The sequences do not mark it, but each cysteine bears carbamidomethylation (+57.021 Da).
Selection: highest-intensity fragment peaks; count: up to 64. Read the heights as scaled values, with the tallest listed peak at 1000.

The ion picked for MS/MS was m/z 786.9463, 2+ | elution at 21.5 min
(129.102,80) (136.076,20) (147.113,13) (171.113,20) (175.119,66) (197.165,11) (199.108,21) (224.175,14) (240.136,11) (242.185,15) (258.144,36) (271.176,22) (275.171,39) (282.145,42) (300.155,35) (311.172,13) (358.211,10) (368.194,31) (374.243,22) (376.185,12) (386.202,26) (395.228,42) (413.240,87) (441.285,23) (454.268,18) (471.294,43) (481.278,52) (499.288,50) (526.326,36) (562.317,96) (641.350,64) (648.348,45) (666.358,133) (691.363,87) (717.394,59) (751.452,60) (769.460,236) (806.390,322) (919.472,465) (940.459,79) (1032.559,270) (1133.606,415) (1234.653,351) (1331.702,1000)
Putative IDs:
* KLPTTLIDESTVQK: almost certain, 99%
Molecular formula: C69H121N17O24
Calculated monoisotopic mass: 1571.8770 Da
Precursor mass error: +0.6 ppm
Matched intensity: 80%
Cleavages seen: 11 of 13
Source protein: Proteasome subunit alpha type (PPAR00522_LOCUS8797, A0A7S0UYQ3)
Precursor neutral mass: 1571.878 Da
Order taken from the database: K1-L2, S10-T11
Annotated peaks:
(129.102,80)(y1-18) (136.076,20)(?) (147.113,13)(y1) (171.113,20)(internal PT-28) (175.119,66)(?) (197.165,11)(?) (199.108,21)(internal PT) (224.175,14)(b2-18) (240.136,11)(?) (242.185,15)(b2) (258.144,36)(y2-17) (271.176,22)(?) (275.171,39)(y2) (282.145,42)(internal PTT-18) (300.155,35)(internal PTT) (311.172,13)(?) (358.211,10)(?) (368.194,31)(?) (374.243,22)(y3) (376.185,12)(?) (386.202,26)(?) (395.228,42)(?) (413.240,87)(internal LPTT) (441.285,23)(?) (454.268,18)(?) (471.294,43)(?) (481.278,52)(?) (499.288,50)(?) (526.326,36)(internal PTTLI) (562.317,96)(y5) (641.350,64)(b12-17^2+) (648.348,45)(?) (666.358,133)(y12^2+) (691.363,87)(y6) (717.394,59)(?) (751.452,60)(?) (769.460,236)(?) (806.390,322)(y7) (919.472,465)(y8) (940.459,79)(?) (1032.559,270)(y9) (1133.606,415)(y10) (1234.653,351)(y11) (1331.702,1000)(y12)

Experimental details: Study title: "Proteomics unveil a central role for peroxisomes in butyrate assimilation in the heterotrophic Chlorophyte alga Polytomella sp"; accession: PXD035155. The biological source of the sample is Polytomella sp. SAG 198.80. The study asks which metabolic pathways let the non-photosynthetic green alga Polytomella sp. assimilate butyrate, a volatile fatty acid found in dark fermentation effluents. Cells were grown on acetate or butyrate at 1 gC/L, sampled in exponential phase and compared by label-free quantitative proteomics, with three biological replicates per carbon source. Sample conditions: strain: SAG 198.80; material: cells; medium: HAP medium with acetate (1 gC/L); time: exponential growth phase. Cleavage enzyme: trypsin. Measurements were performed with Q Exactive HF as the instrument.